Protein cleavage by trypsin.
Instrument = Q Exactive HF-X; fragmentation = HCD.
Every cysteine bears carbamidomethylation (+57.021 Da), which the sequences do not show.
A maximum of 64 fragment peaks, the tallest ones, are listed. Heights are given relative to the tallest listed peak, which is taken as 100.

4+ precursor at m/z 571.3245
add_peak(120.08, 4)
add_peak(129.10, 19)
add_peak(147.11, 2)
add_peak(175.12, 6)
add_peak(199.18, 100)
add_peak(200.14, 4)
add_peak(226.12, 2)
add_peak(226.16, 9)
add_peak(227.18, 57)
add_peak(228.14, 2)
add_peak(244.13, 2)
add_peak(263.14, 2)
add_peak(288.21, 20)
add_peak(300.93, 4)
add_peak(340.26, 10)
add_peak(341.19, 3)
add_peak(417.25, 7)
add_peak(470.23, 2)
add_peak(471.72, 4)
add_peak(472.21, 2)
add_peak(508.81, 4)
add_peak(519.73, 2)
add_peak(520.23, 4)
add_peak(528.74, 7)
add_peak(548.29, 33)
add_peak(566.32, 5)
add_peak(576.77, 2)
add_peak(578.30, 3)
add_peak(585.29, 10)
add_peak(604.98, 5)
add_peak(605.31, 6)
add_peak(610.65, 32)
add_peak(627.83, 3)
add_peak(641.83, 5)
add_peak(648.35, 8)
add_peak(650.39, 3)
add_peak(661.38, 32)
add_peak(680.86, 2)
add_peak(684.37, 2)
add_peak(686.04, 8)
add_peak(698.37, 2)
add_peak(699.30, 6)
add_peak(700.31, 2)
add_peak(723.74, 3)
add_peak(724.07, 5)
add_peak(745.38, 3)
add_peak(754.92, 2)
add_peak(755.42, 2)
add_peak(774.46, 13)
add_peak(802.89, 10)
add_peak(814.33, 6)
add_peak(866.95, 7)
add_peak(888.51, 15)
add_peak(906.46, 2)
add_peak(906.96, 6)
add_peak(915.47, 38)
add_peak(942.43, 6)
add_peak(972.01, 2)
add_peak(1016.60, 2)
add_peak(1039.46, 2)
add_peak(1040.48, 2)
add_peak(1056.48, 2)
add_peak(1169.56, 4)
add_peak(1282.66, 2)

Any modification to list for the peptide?
None to report.

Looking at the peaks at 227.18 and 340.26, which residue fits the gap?
The residue matching the gap of 113.08 is leucine or isoleucine (L/I), residue mass 113.08.

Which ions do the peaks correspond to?
175.12 [y1+ +R], 288.21 [y2+ +I], 417.25 [y3+ +E], 548.29 [y4+ +M], 661.38 [y5+ +I], 774.46 [y6+ +I], 888.51 [y7+ +N], 1016.60 [y8+ +K], 508.81 [y8++], 566.32 [y9++ +D], 680.86 [y11++ +ND], 745.38 [y12++ +E], 802.89 [y13++ +D], 866.95 [y14++ +K], 578.30 [y14+++], 915.47 [y15++ +P], 610.65 [y15+++], 972.01 [y16++ +L], 648.35 [y16+++], 686.04 [y17+++ +L], 723.74 [y18+++ +L], 227.18 [b2+ +IL], 340.26 [b3+ +L], 906.46 [y15-H2O++], 906.96 [y15-NH3++], 199.18 [a2+], 200.14 [internal NI-CO], 226.16 [internal PK], 228.14 [internal NI], 244.13 [internal KD], 341.19 [internal PKD], 470.23 [internal PKDE], 724.07 [y18+++ iso1]

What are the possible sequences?
- ILLLPKDENDDKNIIMEIR	0.99

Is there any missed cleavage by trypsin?
It contains 2, located after K6 and K12.